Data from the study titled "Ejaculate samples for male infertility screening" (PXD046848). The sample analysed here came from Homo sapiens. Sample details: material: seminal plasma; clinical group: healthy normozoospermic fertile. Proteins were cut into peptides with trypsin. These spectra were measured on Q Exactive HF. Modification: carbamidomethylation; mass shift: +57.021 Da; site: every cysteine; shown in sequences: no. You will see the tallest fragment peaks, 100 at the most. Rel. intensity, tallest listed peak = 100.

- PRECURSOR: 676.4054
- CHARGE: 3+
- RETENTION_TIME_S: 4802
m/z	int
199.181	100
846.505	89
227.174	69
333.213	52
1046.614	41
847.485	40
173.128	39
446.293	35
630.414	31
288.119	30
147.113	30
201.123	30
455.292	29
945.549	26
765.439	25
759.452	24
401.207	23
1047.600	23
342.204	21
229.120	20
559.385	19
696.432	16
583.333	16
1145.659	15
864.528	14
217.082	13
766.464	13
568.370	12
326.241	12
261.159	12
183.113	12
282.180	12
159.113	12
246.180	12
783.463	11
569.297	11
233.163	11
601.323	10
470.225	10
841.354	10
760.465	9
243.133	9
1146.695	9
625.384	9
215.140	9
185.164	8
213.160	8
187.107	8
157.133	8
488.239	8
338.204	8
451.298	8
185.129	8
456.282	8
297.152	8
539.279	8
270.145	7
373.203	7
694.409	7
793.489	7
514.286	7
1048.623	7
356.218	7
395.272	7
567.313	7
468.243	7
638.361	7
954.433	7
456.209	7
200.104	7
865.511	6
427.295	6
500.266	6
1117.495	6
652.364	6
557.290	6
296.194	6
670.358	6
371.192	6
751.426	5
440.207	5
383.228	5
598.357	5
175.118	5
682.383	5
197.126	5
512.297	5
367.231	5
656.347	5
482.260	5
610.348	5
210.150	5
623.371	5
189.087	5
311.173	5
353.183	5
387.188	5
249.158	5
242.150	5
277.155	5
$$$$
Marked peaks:
147.113 → y1
246.180 → y2
333.213 → y3
446.293 → y4
559.385 → y5
630.414 → y6
759.452 → y7
846.505 → y8
945.549 → y9
1046.614 → y10
1145.659 → y11
227.174 → b2
326.241 → b3
455.292 → b4
568.370 → b5
625.384 → b6
696.432 → b7
783.463 → b8
215.140 → y4-NH3++
765.439 → b8-H2O
864.528 → b9-H2O
199.181 → a2
157.133 → internal-AI-CO
159.113 → internal-SV-CO
173.128 → internal-VT-CO
183.113 → internal-VT-H2O
185.129 → internal-AI
185.164 → internal-IV-CO
187.107 → internal-SV
189.087 → internal-SE-CO
201.123 → internal-VT
213.160 → internal-IV
217.082 → internal-SE
229.120 → internal-VE
242.150 → internal-LGA
243.133 → internal-EL
288.119 → internal-SEA
342.204 → internal-IVE
371.192 → internal-ELGA
387.188 → internal-VSEA
Peptide matches:
#1 IIVELGASVVTVSEAIISVK (very strong)
PTMs: none; Theoretical neutral mass: 2026.1926 Da; Intensity explained: 65%; Backbone bonds with an ion: 18 of 19; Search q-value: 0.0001; Species: Homo sapiens; Measured neutral mass: 2026.194 Da; Order not fixed by the main ion series: none